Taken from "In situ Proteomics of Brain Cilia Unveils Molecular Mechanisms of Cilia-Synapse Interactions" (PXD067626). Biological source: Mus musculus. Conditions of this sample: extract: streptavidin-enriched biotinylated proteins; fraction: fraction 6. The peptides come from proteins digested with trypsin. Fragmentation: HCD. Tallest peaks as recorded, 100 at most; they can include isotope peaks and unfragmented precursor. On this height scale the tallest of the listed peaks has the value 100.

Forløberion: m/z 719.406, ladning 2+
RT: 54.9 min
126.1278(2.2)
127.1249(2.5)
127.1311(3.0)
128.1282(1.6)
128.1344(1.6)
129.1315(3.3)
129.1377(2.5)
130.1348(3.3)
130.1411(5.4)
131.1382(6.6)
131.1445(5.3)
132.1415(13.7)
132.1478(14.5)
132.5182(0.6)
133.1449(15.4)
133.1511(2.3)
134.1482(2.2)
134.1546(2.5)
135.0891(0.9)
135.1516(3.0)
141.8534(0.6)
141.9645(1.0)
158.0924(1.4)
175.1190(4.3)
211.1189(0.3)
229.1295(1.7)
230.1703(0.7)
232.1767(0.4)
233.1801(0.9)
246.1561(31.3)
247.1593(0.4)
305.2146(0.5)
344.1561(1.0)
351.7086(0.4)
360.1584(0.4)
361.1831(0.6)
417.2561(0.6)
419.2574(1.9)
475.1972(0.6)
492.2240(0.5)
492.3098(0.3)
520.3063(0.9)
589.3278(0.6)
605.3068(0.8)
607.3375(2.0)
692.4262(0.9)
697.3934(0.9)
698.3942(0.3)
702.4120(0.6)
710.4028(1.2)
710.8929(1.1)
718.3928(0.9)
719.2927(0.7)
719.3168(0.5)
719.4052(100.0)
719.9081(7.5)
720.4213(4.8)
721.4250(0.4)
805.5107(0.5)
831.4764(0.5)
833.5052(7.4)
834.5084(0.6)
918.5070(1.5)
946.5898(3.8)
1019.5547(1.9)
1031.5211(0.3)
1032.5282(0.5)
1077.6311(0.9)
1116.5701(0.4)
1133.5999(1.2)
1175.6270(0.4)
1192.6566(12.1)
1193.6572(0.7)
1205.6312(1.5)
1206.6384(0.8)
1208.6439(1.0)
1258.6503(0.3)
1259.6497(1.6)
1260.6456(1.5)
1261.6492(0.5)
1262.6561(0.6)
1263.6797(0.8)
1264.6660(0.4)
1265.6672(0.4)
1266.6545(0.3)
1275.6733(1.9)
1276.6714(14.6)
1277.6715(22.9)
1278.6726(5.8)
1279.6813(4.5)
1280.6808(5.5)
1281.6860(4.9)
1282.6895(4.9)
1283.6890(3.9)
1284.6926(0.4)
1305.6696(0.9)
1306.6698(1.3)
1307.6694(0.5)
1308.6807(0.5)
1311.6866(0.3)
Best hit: [TMTpro]-NTSLIIMDAR
Confidence in the match: 0.99
Alternatives: nothing close
Modifications: a TMTpro tag on the N-terminus | Formula: C55[13C]7H109N15[15N]2O19S | Calculated monoisotopic mass: 1436.7982 Da | Bonds covered: 8 of 9 | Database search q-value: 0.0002 | Species: Mus musculus | Observed mass: 1436.797 Da | Order not fixed by the main ion series: none
Ion assignments:
mz,ion
126.1278,reporter
127.1249,reporter
127.1311,reporter
128.1282,reporter
128.1344,reporter
129.1315,reporter
129.1377,reporter
130.1348,reporter
130.1411,reporter
131.1382,reporter
131.1445,reporter
132.1415,reporter
132.1478,reporter
133.1449,reporter
133.1511,reporter
134.1482,reporter
134.1546,reporter
135.1516,reporter
158.0924,y1-NH3
175.1190,y1
229.1295,y2-NH3
246.1561,y2
247.1593,y2 13C
305.2146,tag ion
344.1561,y3-NH3
360.1584,int. IMD
361.1831,y3
419.2574,b1
475.1972,y4-NH3
492.2240,y4
492.3098,a2
520.3063,b2
589.3278,b3-H2O
605.3068,y5
607.3375,b3
702.4120,b4-H2O
710.4028,precursor-H2O^2+
710.8929,precursor-NH3^2+
719.4052,precursor^2+
719.9081,precursor^2+ 13C
805.5107,a5
831.4764,y7
833.5052,b5
834.5084,b5 13C
918.5070,y8
946.5898,b6
1019.5547,y9
1077.6311,b7
1175.6270,b8-NH3
1192.6566,b8
1193.6572,b8 13C